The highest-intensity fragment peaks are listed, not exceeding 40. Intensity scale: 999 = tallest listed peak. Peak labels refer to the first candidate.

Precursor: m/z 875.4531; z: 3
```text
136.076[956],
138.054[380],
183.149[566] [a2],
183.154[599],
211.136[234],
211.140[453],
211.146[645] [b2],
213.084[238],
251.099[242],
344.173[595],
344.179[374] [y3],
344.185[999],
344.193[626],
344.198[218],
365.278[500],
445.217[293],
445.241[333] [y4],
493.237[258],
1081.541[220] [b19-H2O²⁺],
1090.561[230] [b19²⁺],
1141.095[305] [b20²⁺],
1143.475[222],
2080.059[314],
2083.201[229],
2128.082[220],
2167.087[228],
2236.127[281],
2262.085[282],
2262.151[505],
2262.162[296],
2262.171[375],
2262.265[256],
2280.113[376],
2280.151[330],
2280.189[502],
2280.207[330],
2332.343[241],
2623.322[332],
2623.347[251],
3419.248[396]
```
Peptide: LPDKTLQFVKDHPLMDDSVTPID
Certainty: tentative, 60%

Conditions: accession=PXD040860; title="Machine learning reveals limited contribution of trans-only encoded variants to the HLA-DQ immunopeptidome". The sample was taken from Homo sapiens. Recorded for this sample: run type: fraction series; strain: IHW09004; material: HLA-homozygous B lymphoblastoid cells; medium: RPMI with 15% fetal bovine serum and sodium pyruvate; extract: HLA-DQ-bound peptides (SPVL3 antibody affinity eluate); fraction: RP-HPLC fraction 23. Note that the peptides were measured with no protease digestion. Spectra were acquired on TripleTOF 5600.